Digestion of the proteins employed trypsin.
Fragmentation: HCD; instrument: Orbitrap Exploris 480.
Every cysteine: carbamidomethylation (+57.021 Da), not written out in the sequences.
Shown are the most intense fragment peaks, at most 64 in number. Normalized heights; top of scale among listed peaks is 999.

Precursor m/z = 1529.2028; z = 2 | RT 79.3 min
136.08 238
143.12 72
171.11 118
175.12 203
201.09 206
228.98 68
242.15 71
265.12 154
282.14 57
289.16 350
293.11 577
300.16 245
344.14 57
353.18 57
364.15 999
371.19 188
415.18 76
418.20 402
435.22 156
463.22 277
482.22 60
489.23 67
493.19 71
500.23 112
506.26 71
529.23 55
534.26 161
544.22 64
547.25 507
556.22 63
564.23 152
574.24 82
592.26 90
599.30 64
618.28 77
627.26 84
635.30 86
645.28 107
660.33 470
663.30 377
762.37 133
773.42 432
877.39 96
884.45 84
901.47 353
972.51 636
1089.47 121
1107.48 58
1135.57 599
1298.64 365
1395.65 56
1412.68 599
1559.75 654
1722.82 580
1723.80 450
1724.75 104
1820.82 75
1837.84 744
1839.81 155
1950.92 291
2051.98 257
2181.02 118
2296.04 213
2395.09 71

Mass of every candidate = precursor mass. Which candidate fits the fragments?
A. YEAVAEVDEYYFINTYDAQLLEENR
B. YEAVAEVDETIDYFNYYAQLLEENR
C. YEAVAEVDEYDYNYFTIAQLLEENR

Choice B, YEAVAEVDETIDYFNYYAQLLEENR. The b and y ion matches total 19 for A, 27 for B and 19 for C.

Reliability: 99%
Interpreted peaks:
ion	m/z
y1	175.12
y2	289.16
y3	418.20
y4	547.25
y5	660.33
y6	773.42
y7	901.47
y8	972.51
y9	1135.57
y10	1298.64
y11	1412.68
y12	1559.75
y13	1722.82
y14	1837.84
y15	1950.92
y16	2051.98
y17	2181.02
y18	2296.04
y19	2395.09
b2	293.11
b3	364.15
b4	463.22
b5	534.26
b6	663.30
b7	762.37
b8	877.39
b10	1107.48
y7-NH3	884.45
y11-NH3	1395.65
y14-NH3	1820.82
b10-H2O	1089.47
a2	265.12
a4	435.22
a5	506.26
a6	635.30
int(AV-CO)	143.12
int(AV)	171.11
int(EA)	201.09
int(QL)	242.15
int(EAV-H2O)	282.14
int(EAV)	300.16
int(EVD)	344.14
int(EAVA)	371.19
int(AEVD)	415.18
imm. Y	136.08